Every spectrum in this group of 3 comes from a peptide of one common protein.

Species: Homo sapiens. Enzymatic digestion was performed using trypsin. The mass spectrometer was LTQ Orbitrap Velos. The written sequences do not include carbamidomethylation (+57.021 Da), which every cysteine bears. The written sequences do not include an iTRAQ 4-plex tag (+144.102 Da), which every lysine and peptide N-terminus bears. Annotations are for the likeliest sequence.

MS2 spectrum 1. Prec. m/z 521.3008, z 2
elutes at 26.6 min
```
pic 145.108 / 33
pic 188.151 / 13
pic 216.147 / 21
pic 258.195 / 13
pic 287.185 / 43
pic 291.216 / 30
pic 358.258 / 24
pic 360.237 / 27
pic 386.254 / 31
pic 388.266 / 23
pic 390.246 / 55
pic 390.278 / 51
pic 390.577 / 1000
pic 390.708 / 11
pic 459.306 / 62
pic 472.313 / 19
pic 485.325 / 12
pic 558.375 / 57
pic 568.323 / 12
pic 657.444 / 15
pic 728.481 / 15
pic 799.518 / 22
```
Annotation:
291.216  y1
216.147  b1
287.185  b2
386.254  b3
485.325  b4
360.237  y2-H3PO4
459.306  y3-H3PO4
558.375  y4-H3PO4
657.444  y5-H3PO4
728.481  y6-H3PO4
188.151  a1
358.258  a3
472.313  prec-H3PO4(2+)
Candidates, best first:
1. AAVVVS(+79.97)K	99%

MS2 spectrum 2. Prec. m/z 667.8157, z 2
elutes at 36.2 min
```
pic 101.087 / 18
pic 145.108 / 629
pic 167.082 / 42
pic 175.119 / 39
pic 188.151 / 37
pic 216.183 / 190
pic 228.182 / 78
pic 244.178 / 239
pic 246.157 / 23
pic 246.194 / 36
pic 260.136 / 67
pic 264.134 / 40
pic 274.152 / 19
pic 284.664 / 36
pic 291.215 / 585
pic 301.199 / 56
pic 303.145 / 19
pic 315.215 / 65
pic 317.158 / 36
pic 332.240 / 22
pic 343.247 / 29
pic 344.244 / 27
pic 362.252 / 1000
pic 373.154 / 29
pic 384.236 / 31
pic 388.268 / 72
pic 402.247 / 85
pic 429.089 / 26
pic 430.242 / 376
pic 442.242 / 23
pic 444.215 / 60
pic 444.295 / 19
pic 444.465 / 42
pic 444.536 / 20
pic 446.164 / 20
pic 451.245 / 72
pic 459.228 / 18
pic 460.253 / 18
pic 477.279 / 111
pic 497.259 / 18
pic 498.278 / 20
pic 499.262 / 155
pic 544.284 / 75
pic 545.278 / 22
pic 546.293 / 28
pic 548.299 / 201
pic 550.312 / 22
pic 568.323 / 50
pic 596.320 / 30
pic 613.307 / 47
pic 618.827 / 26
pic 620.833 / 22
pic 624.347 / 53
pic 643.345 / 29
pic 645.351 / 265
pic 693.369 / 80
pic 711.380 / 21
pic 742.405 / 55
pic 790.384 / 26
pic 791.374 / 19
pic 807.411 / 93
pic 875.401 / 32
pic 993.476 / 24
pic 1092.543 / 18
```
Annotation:
291.215  y1
362.252  y2
477.279  y3
624.347  y4
244.178  b1
315.215  b2
430.242  b3
544.284  b4
344.244  y2-H2O
460.253  y3-NH3
693.369  y5-H3PO4
807.411  y6-H3PO4
993.476  y8-H3PO4
613.307  b5-H3PO4
875.401  b7-H3PO4
216.183  a1
402.247  a3
618.827  prec-H3PO4(2+)
145.108  whole tag
Candidates, best first:
1. VADNS(+79.97)FDAK	99%

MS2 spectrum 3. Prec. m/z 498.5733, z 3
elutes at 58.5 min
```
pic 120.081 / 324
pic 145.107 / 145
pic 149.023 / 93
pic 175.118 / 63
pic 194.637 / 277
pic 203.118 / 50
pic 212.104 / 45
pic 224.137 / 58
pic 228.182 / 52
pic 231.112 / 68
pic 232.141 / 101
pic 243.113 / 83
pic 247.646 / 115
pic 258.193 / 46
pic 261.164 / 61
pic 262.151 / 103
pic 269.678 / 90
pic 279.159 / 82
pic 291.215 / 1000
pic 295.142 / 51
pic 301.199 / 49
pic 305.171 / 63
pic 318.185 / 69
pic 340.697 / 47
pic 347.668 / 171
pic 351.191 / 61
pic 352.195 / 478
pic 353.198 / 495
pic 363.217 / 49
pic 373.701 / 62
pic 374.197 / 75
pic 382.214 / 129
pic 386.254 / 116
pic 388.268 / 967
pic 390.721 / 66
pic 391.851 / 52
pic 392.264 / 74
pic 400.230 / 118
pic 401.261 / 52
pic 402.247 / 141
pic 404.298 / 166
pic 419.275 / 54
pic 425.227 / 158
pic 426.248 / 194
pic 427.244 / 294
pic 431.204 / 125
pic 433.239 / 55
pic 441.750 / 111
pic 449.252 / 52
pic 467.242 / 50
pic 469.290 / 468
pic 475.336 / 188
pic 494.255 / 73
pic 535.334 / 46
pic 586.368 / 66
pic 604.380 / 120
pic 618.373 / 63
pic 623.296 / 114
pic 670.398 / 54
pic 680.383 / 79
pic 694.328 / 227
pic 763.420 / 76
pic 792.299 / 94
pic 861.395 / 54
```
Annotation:
291.215  y1
388.268  y2
194.637  y2(2+)
535.334  y3
258.193  b1
386.254  b2
618.373  y4-H3PO4
469.290  b3-H3PO4
680.383  b5-H3PO4
861.395  b6-H3PO4
120.081  imm. F
Candidates, best first:
1. LQT(+79.97)PNT(+79.97)FPK	99%

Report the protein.
Nucleolar and coiled-body phosphoprotein 1 (NOLC1, Q14978).

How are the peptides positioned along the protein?
AAVVVSK (573-579), LQTPNTFPK (605-613), VADNSFDAK (639-647).

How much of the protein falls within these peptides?
4% of the sequence (25 out of 699 residues).